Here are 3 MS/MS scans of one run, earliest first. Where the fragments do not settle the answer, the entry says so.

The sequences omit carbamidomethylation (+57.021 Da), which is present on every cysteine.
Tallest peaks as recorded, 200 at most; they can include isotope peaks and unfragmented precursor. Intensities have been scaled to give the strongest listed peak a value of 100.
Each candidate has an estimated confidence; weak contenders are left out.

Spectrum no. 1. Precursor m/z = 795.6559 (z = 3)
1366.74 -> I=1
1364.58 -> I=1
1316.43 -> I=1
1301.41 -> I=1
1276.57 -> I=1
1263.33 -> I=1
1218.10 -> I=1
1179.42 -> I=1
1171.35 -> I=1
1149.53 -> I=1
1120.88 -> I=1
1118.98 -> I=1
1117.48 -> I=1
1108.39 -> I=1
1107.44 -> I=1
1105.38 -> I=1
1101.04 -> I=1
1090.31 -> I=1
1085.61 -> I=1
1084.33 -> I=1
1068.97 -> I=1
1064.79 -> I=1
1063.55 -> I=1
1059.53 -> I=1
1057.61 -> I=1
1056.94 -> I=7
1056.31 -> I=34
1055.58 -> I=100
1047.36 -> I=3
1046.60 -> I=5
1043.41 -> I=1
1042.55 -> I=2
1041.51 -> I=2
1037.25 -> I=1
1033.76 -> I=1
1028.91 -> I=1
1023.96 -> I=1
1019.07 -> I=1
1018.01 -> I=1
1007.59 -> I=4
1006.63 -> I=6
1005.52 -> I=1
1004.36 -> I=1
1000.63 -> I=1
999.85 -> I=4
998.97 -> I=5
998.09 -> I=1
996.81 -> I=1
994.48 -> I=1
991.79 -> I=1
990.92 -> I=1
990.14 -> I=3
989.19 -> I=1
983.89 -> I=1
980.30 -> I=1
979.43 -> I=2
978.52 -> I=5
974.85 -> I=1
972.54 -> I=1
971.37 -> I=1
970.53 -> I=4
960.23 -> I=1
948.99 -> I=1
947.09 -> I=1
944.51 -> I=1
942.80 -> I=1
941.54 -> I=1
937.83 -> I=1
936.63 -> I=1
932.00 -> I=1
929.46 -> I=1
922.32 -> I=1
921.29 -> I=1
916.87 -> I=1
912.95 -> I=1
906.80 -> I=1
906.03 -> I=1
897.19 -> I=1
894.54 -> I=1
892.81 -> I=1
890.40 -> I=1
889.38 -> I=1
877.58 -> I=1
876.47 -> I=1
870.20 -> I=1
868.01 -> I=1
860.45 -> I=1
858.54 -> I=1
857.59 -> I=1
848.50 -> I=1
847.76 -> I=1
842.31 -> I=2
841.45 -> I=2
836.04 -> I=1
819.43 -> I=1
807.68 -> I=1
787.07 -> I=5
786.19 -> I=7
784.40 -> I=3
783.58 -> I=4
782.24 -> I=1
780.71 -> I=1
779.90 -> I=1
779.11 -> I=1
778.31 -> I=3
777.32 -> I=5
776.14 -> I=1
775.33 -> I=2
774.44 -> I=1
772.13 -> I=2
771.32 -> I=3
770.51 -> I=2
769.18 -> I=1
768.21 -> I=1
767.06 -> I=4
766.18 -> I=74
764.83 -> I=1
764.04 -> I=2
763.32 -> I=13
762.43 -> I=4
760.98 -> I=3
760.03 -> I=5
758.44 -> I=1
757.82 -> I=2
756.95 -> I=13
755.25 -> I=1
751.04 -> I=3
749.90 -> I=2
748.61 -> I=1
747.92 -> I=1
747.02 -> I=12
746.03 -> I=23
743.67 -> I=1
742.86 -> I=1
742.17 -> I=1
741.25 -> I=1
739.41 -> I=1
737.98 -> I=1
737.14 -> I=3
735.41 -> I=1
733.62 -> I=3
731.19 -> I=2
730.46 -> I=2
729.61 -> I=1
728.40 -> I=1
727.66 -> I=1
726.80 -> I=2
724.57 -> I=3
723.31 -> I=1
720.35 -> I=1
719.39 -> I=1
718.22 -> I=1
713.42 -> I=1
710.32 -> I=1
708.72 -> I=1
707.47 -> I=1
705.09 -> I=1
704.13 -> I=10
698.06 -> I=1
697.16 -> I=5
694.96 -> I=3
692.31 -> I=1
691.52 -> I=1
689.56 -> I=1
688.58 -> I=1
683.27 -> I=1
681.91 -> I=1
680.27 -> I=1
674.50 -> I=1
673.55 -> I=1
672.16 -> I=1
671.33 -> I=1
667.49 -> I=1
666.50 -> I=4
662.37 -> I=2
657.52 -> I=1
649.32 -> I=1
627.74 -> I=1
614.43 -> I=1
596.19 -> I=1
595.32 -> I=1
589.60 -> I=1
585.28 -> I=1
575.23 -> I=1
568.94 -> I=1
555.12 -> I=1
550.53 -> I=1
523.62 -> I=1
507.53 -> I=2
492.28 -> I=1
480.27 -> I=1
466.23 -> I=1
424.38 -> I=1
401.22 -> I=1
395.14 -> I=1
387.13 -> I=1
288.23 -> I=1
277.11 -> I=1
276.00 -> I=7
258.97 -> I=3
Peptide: SQHSNHRPS(ph)PDQDDEEGIWA
Probability correct: 0.30
Could also be: S(ph)QHSNHRPSPDQDDEEGIWA (0.30); SQHS(ph)NHRPSPDQDDEEGIWA (0.30)
The peaks do not settle the modification site.
Protein's organism: Mus musculus
Explained peaks (best match):
b18 2+	1055.58
b19 3+	766.18
precursor-H3PO4 3+	763.32
y6 or b18 3+	704.13
y2	276.00
b18-H3PO4 2+	1006.63
b17 2+	998.97
b16 2+	970.53
b14 2+	841.45

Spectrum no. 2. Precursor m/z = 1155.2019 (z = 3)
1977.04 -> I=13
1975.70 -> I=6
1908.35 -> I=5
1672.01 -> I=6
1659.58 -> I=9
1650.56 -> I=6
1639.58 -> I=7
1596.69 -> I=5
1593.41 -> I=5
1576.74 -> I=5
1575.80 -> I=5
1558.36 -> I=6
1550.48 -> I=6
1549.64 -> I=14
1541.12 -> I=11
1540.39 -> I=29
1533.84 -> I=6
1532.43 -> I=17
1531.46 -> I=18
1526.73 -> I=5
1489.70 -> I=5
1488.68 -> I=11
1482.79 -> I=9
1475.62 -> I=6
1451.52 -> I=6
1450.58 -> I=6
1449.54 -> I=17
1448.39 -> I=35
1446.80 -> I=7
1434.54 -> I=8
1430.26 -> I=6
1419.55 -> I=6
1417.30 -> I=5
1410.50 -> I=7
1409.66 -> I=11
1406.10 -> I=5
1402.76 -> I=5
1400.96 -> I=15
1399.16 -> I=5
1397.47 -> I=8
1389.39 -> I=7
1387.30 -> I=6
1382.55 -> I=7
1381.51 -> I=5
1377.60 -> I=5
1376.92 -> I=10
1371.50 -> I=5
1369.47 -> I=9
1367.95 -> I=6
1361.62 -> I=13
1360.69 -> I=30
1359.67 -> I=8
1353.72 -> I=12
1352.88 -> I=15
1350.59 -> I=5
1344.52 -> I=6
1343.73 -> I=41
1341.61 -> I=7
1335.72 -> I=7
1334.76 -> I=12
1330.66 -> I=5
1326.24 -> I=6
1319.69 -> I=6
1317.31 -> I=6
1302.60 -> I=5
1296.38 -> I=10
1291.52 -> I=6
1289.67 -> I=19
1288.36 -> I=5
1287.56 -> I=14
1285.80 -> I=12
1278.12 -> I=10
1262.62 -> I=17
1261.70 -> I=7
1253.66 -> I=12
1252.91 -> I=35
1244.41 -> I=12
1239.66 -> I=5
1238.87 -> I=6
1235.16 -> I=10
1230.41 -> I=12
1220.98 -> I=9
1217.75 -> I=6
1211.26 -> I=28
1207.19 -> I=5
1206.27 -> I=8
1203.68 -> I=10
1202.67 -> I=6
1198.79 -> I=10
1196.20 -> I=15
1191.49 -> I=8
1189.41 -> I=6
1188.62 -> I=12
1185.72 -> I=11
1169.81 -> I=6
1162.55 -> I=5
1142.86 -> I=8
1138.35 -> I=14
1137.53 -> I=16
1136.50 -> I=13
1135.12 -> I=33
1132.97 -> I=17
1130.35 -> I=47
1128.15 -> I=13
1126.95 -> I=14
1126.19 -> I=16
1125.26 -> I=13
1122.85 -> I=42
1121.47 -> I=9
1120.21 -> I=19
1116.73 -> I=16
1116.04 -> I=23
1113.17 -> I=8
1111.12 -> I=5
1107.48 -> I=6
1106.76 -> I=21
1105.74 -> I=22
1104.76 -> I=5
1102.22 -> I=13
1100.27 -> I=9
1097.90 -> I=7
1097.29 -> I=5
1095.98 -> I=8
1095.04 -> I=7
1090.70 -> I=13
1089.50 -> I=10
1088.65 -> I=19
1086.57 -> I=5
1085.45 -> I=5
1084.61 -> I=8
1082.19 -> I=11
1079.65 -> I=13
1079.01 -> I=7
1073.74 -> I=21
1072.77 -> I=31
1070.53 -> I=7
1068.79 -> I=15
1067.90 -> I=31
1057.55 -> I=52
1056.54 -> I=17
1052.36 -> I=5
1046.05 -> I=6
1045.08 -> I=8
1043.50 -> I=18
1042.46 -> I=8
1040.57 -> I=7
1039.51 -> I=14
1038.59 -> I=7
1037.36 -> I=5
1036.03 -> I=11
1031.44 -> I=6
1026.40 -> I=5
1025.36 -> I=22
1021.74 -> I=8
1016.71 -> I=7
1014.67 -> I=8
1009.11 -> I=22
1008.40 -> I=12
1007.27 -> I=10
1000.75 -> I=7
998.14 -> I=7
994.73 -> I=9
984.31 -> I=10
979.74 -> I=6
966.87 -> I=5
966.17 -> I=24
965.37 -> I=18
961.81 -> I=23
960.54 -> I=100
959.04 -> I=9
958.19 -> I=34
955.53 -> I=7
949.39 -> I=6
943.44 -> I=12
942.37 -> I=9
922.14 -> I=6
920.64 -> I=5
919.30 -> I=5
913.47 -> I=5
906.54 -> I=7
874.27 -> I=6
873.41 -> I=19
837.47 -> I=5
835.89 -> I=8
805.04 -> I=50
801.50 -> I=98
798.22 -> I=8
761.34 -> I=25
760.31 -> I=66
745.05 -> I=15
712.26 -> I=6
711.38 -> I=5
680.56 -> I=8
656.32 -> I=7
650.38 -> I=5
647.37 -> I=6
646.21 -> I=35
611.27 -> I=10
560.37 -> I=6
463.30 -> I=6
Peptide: AELAPETTET(ph)PVETPETVQATDLSLNPEEGSK
Probability correct: 0.40
Could also be: AELAPETT(ph)ETPVETPETVQATDLSLNPEEGSK (0.25); AELAPET(ph)TETPVETPETVQATDLSLNPEEGSK (0.20); AELAPETTETPVET(ph)PETVQATDLSLNPEEGSK (0.10)
The peaks do not settle the modification site.
Protein's organism: Mus musculus
Explained peaks (best match):
y9	960.54
y7	760.31
precursor-H3PO4 3+	1122.85
b25-H2O 2+	1343.73
y6	646.21
b13	1448.39
b23 2+	1252.91
y18 2+	958.19
y20 2+	1072.77
y13 or b26-H3PO4 2+	1360.69
y28 2+	1540.39
y7 13C	761.34
b10-H3PO4	1025.36
y8	873.41
y12	1289.67
b13 13C	1449.54
b25 2+	1352.88
b22 2+	1196.20
y14 2+	745.05
b14	1549.64
y9-NH3	943.44
y11	1188.62
y19 2+	1008.40
y14	1488.68
b26 2+ or b27-H3PO4 2+	1409.66
b24 2+	1296.38
y25 2+	1376.92
b6	611.27
b23-H3PO4 2+	1203.68
b9	942.37
b31 2+	1659.58
y23 2+	1261.70
b14 13C	1550.48
b18	1975.70
b7	712.26
y8 13C	874.27
b12	1319.69
y24 2+	1326.24
y6 13C	647.37
y14 13C	1489.70
y29 2+	1575.80
b10-H3PO4 13C	1026.40
b13-H3PO4	1350.59
y29-H3PO4 2+	1526.73

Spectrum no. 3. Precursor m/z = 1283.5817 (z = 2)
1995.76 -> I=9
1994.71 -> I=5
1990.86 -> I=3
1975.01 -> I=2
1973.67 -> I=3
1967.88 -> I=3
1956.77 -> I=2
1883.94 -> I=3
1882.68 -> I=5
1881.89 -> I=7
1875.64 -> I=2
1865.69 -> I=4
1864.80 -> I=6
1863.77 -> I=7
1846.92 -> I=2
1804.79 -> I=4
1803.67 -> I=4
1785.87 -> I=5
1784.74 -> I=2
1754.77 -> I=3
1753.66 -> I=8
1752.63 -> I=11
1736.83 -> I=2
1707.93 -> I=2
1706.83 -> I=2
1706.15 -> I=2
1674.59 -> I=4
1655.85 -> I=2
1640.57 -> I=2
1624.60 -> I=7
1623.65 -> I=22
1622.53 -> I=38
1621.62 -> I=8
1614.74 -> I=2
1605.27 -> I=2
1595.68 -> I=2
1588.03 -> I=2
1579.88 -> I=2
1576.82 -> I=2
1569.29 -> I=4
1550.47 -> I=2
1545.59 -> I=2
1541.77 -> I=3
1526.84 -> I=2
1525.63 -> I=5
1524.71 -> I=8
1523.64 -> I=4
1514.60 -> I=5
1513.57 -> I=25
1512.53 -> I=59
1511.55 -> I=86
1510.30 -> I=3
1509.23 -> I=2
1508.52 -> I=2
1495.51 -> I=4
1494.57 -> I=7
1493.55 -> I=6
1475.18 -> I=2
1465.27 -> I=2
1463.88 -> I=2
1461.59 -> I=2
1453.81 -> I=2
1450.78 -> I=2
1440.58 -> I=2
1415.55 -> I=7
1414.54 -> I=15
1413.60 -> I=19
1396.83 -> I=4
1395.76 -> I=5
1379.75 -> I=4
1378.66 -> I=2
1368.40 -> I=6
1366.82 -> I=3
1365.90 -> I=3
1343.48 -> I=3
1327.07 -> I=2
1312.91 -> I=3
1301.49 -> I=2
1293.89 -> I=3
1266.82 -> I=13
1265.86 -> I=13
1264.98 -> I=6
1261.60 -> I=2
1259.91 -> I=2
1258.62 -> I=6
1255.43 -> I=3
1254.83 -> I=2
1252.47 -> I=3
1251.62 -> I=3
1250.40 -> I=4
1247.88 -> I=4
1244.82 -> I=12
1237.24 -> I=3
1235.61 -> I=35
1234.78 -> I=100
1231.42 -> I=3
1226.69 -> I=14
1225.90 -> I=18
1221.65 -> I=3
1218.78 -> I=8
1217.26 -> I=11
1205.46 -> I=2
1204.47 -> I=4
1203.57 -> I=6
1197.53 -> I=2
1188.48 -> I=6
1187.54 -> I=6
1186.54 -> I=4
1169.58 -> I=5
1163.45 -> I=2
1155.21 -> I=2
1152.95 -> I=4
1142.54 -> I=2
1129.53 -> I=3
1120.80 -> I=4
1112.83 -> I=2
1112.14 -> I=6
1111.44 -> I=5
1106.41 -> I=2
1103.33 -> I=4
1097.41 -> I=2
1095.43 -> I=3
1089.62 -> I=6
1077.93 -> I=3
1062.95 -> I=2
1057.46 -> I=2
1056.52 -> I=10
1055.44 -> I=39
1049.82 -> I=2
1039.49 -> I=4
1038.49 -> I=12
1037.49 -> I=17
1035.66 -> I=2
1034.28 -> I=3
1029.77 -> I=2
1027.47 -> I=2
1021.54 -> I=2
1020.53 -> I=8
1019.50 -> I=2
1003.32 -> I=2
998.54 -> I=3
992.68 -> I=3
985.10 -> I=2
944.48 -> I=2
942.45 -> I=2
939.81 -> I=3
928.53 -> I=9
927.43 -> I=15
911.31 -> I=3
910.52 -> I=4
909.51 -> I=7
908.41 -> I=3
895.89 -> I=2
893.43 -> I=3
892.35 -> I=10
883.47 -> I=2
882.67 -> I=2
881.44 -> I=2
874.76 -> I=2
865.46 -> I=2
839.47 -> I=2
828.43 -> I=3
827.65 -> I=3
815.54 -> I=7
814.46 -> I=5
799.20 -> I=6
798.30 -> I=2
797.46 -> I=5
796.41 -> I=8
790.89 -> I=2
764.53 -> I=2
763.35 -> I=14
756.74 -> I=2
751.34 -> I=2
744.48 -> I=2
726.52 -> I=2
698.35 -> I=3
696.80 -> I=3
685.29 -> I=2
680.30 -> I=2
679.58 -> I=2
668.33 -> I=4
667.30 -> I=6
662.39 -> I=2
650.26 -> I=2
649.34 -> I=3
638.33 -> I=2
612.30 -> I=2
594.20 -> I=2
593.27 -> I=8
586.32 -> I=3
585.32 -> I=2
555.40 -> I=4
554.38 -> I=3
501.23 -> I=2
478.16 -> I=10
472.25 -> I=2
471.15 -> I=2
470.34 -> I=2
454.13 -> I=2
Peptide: TQDGVALEIQPLNS(ph)QEGLDSEDK
Probability correct: 0.99
Could also be: none
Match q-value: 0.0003
Protein's organism: Mus musculus
Explained peaks:
precursor-H3PO4 2+	1234.78
y13	1511.55
y13 13C	1512.53
b10	1055.44
y14-NH3	1622.53
y14-NH3 13C	1623.65
y13-H3PO4	1413.60
b10-H2O	1037.49
b9	927.43
y12	1414.54
y7	763.35
y15	1752.63
b10 13C	1056.52
y4	478.16
y8	892.35
b9 13C	928.53
y5	593.27
y9	1020.53
y14-H2O	1621.62
b8-H2O	796.41
y15 13C	1753.66
y16-H2O	1863.77
y13-NH3	1494.57
y12 13C	1415.55
b9-H2O	909.51
y13-H2O	1493.55
b7-H2O	667.30
y10	1187.54
y13-NH3 13C	1495.51
b13	1379.75
b19-H3PO4	1990.86
y8 13C	893.43
y18-H3PO4	1967.88
y7 13C	764.53
a10	1027.47
y5 13C	594.20
y11	1301.49
b7	685.29
b15-H3PO4	1576.82
y9 13C	1021.54

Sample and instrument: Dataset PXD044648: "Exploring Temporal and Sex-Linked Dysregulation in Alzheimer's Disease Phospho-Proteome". In terms of species, the sample is from Mus musculus. The sample: material: hippocampus; time: 9 months of age; extract: TiO2-enriched phosphopeptides. Digestion enzyme: trypsin. Note that the data were acquired on LTQ Orbitrap Elite with CID fragmentation. The fragment scans are low resolution (about ±0.5 m/z).